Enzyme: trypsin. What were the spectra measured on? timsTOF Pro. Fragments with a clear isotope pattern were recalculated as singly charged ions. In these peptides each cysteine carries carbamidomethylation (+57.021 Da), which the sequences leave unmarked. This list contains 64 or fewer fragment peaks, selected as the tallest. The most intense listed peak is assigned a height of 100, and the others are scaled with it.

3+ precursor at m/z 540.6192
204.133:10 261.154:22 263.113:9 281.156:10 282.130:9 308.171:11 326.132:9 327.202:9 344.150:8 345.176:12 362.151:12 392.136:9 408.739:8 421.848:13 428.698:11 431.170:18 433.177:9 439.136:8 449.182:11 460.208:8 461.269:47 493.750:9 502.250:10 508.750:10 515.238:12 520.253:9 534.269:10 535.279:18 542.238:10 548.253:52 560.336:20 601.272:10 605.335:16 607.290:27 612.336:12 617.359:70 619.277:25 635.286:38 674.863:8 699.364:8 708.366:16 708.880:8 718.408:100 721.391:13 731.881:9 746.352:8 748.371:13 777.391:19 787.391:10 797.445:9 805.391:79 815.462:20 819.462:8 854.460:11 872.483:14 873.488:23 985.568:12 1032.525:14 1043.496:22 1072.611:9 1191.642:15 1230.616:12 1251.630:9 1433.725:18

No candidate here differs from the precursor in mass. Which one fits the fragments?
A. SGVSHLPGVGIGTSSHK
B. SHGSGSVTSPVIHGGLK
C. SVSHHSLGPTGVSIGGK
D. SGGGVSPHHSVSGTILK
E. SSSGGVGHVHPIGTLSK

C = SVSHHSLGPTGVSIGGK. b and y ions that find a matching peak: 0 for A, 0 for B, 17 for C, 0 for D and 0 for E.

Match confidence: 99%
Peaks accounted for:
718.408  y_8
805.391  b_8
617.359  y_7
548.253  b_5
461.269  y_5
635.286  b_6
607.290  a_6
261.154  y_3
815.462  y_9
560.336  y_6
1433.725  y_15
605.335  y_13++
708.366  y_15-H2O++
1191.642  y_13-H2O
872.483  y_10
748.371  b_7
345.176  int. TGVS
985.568  y_11
854.460  y_10-H2O
787.391  b_8-H2O
502.250  b_10++
204.133  y_2
1072.611  y_12
797.445  y_9-H2O